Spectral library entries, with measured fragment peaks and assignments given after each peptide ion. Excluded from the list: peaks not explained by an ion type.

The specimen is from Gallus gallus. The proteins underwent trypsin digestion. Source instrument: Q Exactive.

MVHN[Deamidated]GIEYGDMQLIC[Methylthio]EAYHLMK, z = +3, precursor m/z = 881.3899
101.071	58	imm Q
104.053	57	imm M
110.069	54	imm H
136.076	62	imm Y
147.112	30	y1
242.150	15	internal QL
278.148	13	y2
336.118	14	internal YGD
350.132	14	internal EYG
355.233	32	internal QLI
391.237	25	y3
528.288	34	y4
540.223	16	b5
559.235	35	b10++
653.308	30	b6
688.778	13	b12++
691.359	18	y5
782.350	43	b7
876.372	25	b15++
891.441	30	y7
945.414	22	b8
1040.430	100	y8
1117.461	96	b10
1153.522	72	y9
1248.494	25	b11
1266.609	33	y10
1376.562	42	b12
1489.625	15	b13
How sure: highly likely, 95%

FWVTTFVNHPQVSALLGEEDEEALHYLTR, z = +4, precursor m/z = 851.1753
102.055	11	imm E
110.072	12	imm H
120.081	89	imm F
306.160	76	a2
334.155	100	b2
345.191	12	y5++
389.252	11	y3
433.223	9	b3
552.315	26	y4
623.809	9	y10++
689.373	34	y5
781.360	20	y13++
802.455	20	y6
837.906	13	y14++
873.492	23	y7
923.127	14	y24+++
956.811	15	y25+++
990.491	42	y26+++
1023.516	39	y27+++
1131.581	16	y9
1135.568	35	y20++
1246.608	22	y10
1261.118	8	y22++
1375.652	16	y11
1504.703	10	y12
1561.713	44	y13
1674.797	14	y14
How sure: almost certain, 99%

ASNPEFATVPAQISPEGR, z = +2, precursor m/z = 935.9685
101.071	2	imm Q
120.081	5	imm F
141.103	15	internal PA-CO
169.097	12	internal PA
175.119	6	y1
227.102	11	internal PE
232.140	5	y2
273.120	3	b3
297.156	3	internal PAQ
329.181	3	internal QIS
341.145	5	internal NPE
374.172	6	internal PEF
445.210	4	internal PEFA
458.239	3	y4
499.214	4	b5
528.246	9	y5-NH3
545.267	8	y5
954.500	100	y9
1053.574	15	y10
1154.617	23	y11
1225.644	19	y12
1372.705	13	y13
How sure: almost certain, 99%